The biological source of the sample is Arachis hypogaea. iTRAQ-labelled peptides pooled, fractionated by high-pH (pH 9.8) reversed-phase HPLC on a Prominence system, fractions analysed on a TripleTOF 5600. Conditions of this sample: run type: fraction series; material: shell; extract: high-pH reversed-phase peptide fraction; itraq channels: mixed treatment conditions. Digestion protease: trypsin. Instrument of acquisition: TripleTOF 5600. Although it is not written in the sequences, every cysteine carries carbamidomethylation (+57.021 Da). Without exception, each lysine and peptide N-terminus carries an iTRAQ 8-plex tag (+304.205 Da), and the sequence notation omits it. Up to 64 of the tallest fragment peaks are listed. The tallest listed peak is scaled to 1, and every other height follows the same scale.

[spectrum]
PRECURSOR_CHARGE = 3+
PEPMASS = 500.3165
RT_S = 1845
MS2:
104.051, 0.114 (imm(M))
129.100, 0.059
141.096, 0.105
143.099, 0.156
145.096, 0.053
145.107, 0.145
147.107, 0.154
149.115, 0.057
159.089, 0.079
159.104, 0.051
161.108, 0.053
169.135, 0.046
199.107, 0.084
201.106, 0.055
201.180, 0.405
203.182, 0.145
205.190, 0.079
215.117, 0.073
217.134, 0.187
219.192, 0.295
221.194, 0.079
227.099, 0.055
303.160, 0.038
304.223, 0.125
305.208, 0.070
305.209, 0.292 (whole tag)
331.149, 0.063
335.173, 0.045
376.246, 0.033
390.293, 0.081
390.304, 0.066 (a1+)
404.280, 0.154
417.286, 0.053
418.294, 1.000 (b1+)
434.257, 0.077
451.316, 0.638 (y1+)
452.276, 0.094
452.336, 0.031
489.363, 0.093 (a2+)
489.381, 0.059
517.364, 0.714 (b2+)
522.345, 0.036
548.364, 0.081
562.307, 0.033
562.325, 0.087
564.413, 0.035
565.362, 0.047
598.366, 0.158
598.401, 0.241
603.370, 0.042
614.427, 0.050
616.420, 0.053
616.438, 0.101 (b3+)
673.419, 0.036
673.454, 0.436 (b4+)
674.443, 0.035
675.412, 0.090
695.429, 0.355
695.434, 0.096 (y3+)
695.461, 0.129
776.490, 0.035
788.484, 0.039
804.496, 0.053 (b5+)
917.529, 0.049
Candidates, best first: {"LVVGMPFK": "firm, 98%"}
Formula: C57[13C]14H119N15[15N]2O15S
Mass error: +4.9 ppm
Matched intensity: 42%
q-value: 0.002